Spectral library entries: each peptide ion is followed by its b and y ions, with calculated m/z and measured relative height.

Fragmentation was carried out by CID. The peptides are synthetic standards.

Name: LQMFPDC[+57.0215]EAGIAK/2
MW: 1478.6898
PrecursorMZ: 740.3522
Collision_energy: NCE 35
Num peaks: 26
218.150 14 y2+
242.150 180 b2+
294.671 4 y6++
331.234 9 y3+
373.190 146 b3+
388.255 36 y4+
459.293 24 y5+
480.726 72 y9++
520.259 190 b4+
554.261 21 y10++
588.335 45 y6+
617.312 30 b5+
619.781 71 y11++
683.810 105 y12++
732.339 186 b6+
748.366 34 y7+
863.393 22 y8+
892.369 20 b7+
960.445 999 y9+
1021.412 24 b8+
1092.449 20 b9+
1107.514 344 y10+
1149.470 7 b10+
1238.554 445 y11+
1262.554 67 b11+
1333.592 34 b12+

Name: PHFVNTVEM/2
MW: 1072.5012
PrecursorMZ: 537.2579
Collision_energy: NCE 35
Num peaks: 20
150.058 1 y1+
235.119 41 b2+
241.132 1 b4++
279.101 234 y2+
298.153 2 b5++
348.677 19 b6++
378.169 57 y3+
382.187 25 b3+
398.211 106 b7++
462.732 532 b8++
479.217 63 y4+
481.256 140 b4+
593.260 72 y5+
595.299 95 b5+
692.328 23 y6+
696.346 155 b6+
795.415 999 b7+
839.397 13 y7+
924.457 523 b8+
976.456 1 y8+

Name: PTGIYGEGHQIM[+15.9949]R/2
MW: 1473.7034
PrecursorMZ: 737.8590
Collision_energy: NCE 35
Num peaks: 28
256.129 113 b3+
322.154 102 y2+
369.213 308 b4+
379.192 11 y6++
435.238 140 y3+
472.224 40 y8++
532.277 235 b5+
553.756 195 y9++
563.297 340 y4+
577.285 20 b11++
589.298 96 b6+
610.298 105 y10++
638.809 999 y11++
689.333 518 y12++
700.356 211 y5+
718.341 325 b7+
757.377 582 y6+
775.362 23 b8+
886.420 175 y7+
912.421 244 b9+
943.441 826 y8+
1040.480 198 b10+
1106.505 882 y9+
1153.564 187 b11+
1219.589 42 y10+
1276.610 76 y11+
1300.599 130 b12+
1377.658 10 y12+